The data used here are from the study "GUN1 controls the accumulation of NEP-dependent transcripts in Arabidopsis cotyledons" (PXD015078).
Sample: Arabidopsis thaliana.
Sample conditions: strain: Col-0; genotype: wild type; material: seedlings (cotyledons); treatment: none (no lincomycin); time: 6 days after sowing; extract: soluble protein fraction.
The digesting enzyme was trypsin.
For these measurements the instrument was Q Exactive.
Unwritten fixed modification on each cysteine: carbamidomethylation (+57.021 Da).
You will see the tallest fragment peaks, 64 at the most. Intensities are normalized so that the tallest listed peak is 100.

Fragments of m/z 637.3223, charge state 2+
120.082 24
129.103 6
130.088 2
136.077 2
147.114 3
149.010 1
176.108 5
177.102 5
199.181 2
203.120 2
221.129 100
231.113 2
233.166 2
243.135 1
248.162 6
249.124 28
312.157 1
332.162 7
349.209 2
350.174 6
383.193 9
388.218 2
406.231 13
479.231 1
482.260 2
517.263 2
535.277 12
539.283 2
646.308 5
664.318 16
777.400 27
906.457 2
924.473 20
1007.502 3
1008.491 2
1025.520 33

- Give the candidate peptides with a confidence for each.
  TFTFLEEGTTK
Match confidence: 99%

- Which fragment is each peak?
  120.082 = Imm-F, 129.103 = y1-H2O, 130.088 = y1-NH3, 147.114 = y1, 221.129 = a2, 231.113 = b2-H2O, 243.135 = int. LE, 248.162 = y2, 249.124 = b2, 332.162 = b3-H2O, 349.209 = y3, 350.174 = b3, 388.218 = y4-H2O, 406.231 = y4, 479.231 = b4-H2O, 517.263 = y5-H2O, 535.277 = y5, 646.308 = y6-H2O, 664.318 = y6, 777.400 = y7, 906.457 = y8-H2O, 924.473 = y8, 1007.502 = y9-H2O, 1008.491 = y9-NH3, 1025.520 = y9